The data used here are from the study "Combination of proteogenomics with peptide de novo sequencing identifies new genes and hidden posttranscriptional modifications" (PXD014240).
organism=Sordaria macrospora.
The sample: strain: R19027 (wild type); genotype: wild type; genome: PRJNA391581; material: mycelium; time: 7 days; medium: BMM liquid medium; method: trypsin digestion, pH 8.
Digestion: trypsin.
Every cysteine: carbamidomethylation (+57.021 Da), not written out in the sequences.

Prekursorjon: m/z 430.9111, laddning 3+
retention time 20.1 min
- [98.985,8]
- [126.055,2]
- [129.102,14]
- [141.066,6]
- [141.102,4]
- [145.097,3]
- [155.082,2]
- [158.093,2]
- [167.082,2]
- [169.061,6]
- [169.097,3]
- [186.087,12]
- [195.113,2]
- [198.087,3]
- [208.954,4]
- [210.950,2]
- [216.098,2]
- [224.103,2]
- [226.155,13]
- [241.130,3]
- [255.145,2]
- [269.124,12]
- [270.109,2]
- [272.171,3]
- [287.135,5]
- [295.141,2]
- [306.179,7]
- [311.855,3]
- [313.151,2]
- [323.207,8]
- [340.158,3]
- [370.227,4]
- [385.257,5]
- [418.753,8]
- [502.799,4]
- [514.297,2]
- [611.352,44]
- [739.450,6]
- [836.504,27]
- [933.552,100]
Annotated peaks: y(2)+ +PR at 272.171, y(3)+ +I at 385.257, y(4)+ +E at 514.297, y(5)+ +P at 611.352, y(5)++ at 306.179, y(6)+ +K at 739.450, y(6)++ at 370.227, y(7)+ +P at 836.504, y(7)++ at 418.753, y(8)+ +P at 933.552, y(9)++ +A at 502.799, b(2)+ +AN at 186.087, b(3)+ +T at 287.135, y(2)-NH3+ at 255.145, b(2)-NH3+ at 169.061, b(3)-H2O+ at 269.124, b(3)-NH3+ at 270.109, b(4)-H2O+ at 340.158, a(2)+ at 158.093, internal-AP-CO at 141.102, internal-AP at 169.097, internal-PP at 195.113, internal-NT-H2O at 198.087, internal-NT at 216.098, internal-PK at 226.155, internal-PPK at 323.207
Interpretation: ANTAPPKPEIPR 0.99
Modifications: none | Formula: C57H95N17O17 | Precursor mass error: +1.8 ppm | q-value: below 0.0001 | Protein match: DUF726-domain-containing protein (SMACR_04960, A0A8S9A7Y3) | Position in protein: 906-917 | Species: Sordaria macrospora